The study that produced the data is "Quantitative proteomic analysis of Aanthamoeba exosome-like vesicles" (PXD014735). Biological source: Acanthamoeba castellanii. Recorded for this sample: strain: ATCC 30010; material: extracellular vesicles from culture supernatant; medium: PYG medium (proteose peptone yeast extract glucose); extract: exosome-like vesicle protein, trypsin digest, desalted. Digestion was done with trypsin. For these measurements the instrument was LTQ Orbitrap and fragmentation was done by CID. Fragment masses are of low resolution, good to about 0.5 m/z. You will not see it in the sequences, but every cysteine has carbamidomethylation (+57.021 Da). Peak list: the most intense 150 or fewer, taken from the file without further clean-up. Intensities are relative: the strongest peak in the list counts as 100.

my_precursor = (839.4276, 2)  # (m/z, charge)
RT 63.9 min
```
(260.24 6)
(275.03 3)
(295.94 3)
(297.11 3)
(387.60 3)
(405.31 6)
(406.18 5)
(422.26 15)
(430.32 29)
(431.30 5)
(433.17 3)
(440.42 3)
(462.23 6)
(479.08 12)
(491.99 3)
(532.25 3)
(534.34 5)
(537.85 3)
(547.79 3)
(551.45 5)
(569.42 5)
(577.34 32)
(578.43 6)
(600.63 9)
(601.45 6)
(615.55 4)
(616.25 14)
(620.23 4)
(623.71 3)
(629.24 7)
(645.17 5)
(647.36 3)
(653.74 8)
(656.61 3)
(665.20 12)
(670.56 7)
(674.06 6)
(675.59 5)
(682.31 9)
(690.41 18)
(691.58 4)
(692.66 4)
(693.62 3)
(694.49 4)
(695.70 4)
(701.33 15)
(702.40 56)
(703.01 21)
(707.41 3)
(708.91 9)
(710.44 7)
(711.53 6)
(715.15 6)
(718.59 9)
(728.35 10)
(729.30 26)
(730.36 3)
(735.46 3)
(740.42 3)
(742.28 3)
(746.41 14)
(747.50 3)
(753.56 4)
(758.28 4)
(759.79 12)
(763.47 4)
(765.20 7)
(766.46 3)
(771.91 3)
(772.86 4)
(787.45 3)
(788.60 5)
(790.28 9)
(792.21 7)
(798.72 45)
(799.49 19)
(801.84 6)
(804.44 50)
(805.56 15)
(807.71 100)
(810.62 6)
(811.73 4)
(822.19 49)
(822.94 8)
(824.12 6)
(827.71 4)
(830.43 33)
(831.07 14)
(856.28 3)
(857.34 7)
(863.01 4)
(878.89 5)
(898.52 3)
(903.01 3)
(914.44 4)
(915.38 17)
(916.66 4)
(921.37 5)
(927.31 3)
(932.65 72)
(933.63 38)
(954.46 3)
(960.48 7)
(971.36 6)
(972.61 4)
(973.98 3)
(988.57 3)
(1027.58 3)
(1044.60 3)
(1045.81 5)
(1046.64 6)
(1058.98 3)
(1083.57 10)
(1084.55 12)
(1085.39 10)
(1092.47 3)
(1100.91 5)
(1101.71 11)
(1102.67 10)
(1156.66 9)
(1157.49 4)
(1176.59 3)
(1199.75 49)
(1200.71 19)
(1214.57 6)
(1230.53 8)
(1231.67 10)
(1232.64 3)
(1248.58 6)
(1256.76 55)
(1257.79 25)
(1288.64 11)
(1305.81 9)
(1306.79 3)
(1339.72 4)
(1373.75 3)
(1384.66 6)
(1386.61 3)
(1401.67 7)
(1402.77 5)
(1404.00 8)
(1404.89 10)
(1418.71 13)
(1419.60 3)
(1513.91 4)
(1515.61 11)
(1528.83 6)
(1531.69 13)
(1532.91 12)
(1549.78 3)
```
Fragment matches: 260.24 y(2) +LK, 430.32 y(4) +GL, 577.34 y(5) +F, 690.41 y(6) +L, 804.44 y(7) +N, 932.65 y(8) +Q, 1199.75 y(11) +PGI, 600.63 y(11)++, 1256.76 y(12) +G, 702.40 y(13)++ +M(ox), 759.79 y(14)++ +N, 275.03 b(2) +CN, 422.26 b(3) +M(ox), 479.08 b(4) +G, 746.41 b(7) +PGI, 988.57 b(9) +QN, 1101.71 b(10) +L, 1248.58 b(11) +F, 1305.81 b(12) +G, 1418.71 b(13) +L, 1531.69 b(14) +L, 787.45 y(7)-NH3, 462.23 b(4)-NH3, 616.25 b(6)-NH3, 728.35 b(7)-H2O, 729.30 b(7)-NH3, 856.28 b(8)-H2O, 857.34 b(8)-NH3, 971.36 b(9)-NH3, 1083.57 b(10)-H2O, 1084.55 b(10)-NH3, 1230.53 b(11)-H2O, 1231.67 b(11)-NH3, 1288.64 b(12)-NH3, 1401.67 b(13)-NH3, 830.43 precursor-H2O++, 431.30 y(4) isotope, 578.43 y(5) isotope, 691.58 y(6) isotope, 730.36 b(7)-NH3 isotope, 747.50 b(7) isotope, 805.56 y(7) isotope, 933.63 y(8) isotope, 1085.39 b(10)-NH3 isotope, 1200.71 y(11) isotope, 1232.64 b(11)-NH3 isotope, 1257.79 y(12) isotope, 1306.79 b(12) isotope, 1402.77 b(13)-NH3 isotope, 1419.60 b(13) isotope
Call: CNM(ox)GPGIQNLFGLLK
P(correct): 99%
Mods: oxidation on M3 | Elemental formula: C73H120N20O21S2 | Theoretical neutral mass: 1676.8378 Da | Precursor error: +1.7 ppm | Protein match: Inosineuridine preferring nucleoside hydrolase family protein (ACA1_101060, L8GG65) | Peptide ends: one end was not made by the enzyme | Order taken from the database: P5-I7